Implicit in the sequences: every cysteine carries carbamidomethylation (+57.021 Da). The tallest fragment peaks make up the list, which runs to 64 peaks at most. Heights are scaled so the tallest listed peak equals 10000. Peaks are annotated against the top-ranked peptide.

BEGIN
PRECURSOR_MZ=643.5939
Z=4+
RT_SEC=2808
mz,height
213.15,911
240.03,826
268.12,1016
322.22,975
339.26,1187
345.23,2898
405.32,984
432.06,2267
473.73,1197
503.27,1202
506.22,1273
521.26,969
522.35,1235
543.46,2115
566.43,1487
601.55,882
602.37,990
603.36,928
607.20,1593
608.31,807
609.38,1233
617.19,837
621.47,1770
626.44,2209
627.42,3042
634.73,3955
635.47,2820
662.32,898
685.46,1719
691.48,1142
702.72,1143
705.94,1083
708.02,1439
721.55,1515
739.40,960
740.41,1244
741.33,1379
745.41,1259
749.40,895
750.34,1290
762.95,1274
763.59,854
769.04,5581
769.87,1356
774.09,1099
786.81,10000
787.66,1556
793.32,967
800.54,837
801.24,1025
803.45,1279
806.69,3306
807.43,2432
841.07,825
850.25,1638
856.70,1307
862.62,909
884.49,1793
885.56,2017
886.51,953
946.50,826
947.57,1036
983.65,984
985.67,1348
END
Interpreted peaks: 405.32 = y3 +MVR, 506.22 = y4 +T, 607.20 = y5 +T, 749.40 = y15²⁺, 850.25 = y17²⁺ +NS, 885.56 = y18²⁺ +A, 769.04 = y23³⁺, 806.69 = y24³⁺ +I, 268.12 = b3 +GPI, 339.26 = b4 +A, 708.02 = b15²⁺, 862.62 = b18²⁺ +GHD, 947.57 = b20²⁺ +LG, 946.50 = y9-NH3, 566.43 = b6 or b12²⁺, 685.46 = y13²⁺ or b7-H2O, 608.31 = y5+i
Proposed peptides:
* GPIAQVHVANSGAVLGHDLGATTMVR: 0.99
Mods: none
Theoretical neutral mass: 2570.3387 Da
Error: +3.0 ppm
Cleavages seen: 12 of 25
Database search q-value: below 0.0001
Measured neutral mass: 2570.346 Da
Order taken from the database: G1-P2, Q5-V8, N10-S11, G12-L15, G16-D18, L19-G20, M24-R26

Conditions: The sample was prepared from Cutibacterium granulosum DSM 20700. The proteins underwent trypsin digestion. Spectra were acquired by CID fragmentation; the instrument was Orbitrap Fusion Lumos. Fragments were measured at unit resolution, so match them within 0.5 m/z.